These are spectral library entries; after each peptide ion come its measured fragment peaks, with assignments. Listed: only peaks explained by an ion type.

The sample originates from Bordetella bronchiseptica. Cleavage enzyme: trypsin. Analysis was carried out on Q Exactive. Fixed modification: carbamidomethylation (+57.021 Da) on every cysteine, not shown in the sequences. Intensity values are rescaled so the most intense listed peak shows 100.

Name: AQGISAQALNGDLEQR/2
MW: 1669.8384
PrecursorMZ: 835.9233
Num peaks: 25
101.071 42 immonium Q
112.087 12 immonium R-17
158.092 16 y1-17
175.119 79 y1
183.077 25 b2-17
200.103 98 b2
240.097 14 b3-17
240.134 14 int GIS-18
257.123 100 b3
258.145 19 int GIS
287.133 14 int SAQ
299.170 12 int QGI
303.177 37 y2
545.303 48 y4
660.318 15 y5
717.356 28 y6
831.395 30 y7
944.481 47 y8
1015.524 60 y9
1125.545 13 y10-18
1126.557 25 b12
1143.569 33 y10
1214.620 32 y11
1301.655 62 y12
1471.745 18 y14
ID confidence: 99%

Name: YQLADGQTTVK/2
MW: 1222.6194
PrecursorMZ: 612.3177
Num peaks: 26
101.071 2 immonium Q
129.102 4 y1-18
130.086 3 y1-17
136.076 100 immonium Y
147.113 5 y1
186.088 2 int GQ
187.071 1 int AD
214.155 2 int QL-28
242.150 2 int QL
246.181 3 y2
264.135 3 a2
275.103 10 b2-17
287.136 1 int GQT
292.129 34 b2
301.114 2 int DGQ
313.187 1 int QLA
347.229 5 y3
372.152 2 int ADGQ
405.214 2 b3
448.277 5 y4
633.357 8 y6
748.383 8 y7
819.423 14 y8
914.497 1 y9-18
932.505 20 y9
1043.530 3 y10-17
ID confidence: 99%